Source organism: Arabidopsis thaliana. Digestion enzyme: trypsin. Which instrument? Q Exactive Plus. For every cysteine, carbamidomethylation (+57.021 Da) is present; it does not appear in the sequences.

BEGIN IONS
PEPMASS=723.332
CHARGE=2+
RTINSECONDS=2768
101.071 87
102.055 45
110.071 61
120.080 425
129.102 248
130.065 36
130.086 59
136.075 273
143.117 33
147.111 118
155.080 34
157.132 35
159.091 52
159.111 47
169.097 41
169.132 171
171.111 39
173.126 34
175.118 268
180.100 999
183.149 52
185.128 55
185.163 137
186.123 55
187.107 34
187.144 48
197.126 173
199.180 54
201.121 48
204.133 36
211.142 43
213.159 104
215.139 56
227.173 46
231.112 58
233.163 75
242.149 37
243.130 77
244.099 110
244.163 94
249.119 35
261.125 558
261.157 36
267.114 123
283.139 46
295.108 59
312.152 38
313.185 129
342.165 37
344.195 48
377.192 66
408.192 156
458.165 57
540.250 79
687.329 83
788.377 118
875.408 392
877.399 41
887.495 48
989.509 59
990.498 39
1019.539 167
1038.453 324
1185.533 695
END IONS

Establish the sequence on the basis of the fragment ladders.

From precursor m/z 723.332 and charge 2+, the neutral mass comes to 1444.649 Da.

Here is the y series, read from the C-terminus and starting from water plus a proton (19.018):
y1 175.118: +156.100 = R
y3 377.192: +202.074 = a gap (could be A + M, or D + S, in either order)
y4 540.250: +163.058 = Y
y5 687.329: +147.079 = F
y6 788.377: +101.048 = T
y7 875.408: +87.031 = S
y8 1038.453: +163.045 = Y
y9 1185.533: +147.080 = F
Last y -> MH+ (whole peptide): 260.12 = a gap (could be L/I + M(+15.99), or P + Y, in either order)

Stepping through the b ions from the N-terminus, beginning from a proton (1.007):
b2 261.125: +260.118 = a gap (could be L/I + M(+15.99), or P + Y, in either order)
b3 408.192: +147.067 = F

Partial sequence: (260.118 Da)FYSTFY(202.074 Da)R.

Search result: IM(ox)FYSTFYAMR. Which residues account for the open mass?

IM(ox) accounts for the 260.118 gap (calc. 260.119).
AM accounts for the 202.074 gap (calc. 202.078).
Total: 1444.652 Da calculated, 1444.649 Da from the precursor.

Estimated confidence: firm
Matched peaks: imm F 120.080; imm Y 136.075; y1 175.118; b2-CH4SO 197.126; b2 261.125; int. M(ox)F-CO 267.114; int. M(ox)F 295.108; b3-CH4SO 344.195; y3 377.192; b3 408.192; y4 540.250; y5 687.329; y6 788.377; y7 875.408; y8 1038.453; y9 1185.533